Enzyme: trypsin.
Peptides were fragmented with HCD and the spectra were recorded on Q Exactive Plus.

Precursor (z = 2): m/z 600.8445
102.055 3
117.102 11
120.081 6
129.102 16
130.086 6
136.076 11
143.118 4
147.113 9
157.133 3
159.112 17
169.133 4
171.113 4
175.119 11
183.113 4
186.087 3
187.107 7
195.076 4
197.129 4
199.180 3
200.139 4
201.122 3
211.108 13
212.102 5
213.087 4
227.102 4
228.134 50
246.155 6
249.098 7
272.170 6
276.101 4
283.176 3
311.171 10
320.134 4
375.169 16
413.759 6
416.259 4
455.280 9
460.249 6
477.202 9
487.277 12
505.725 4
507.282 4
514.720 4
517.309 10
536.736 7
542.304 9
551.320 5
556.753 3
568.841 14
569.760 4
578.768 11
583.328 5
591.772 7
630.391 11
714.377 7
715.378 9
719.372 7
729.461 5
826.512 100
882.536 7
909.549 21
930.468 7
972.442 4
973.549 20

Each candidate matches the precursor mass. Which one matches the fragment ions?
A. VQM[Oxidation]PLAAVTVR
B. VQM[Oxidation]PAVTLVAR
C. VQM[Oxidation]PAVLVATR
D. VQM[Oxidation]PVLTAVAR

D fits best.

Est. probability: 99%
Ions assigned: 143.118 internal-AV-CO, 169.133 internal-PV-CO, 171.113 internal-AV, 175.119 y1, 197.129 internal-PV, 200.139 a2, 211.108 b2-NH3, 228.134 b2, 246.155 y2, 276.101 internal-QM[Oxidation], 311.171 b3-CH4SO, 375.169 b3, 413.759 y8 2+, 416.259 y4, 455.280 y9-CH4SO 2+, 487.277 y9 2+, 517.309 y5, 542.304 y10-H2O 2+, 568.841 parent-CH4SO 2+, 630.391 y6, 729.461 y7, 826.512 y8, 909.549 y9-CH4SO, 973.549 y9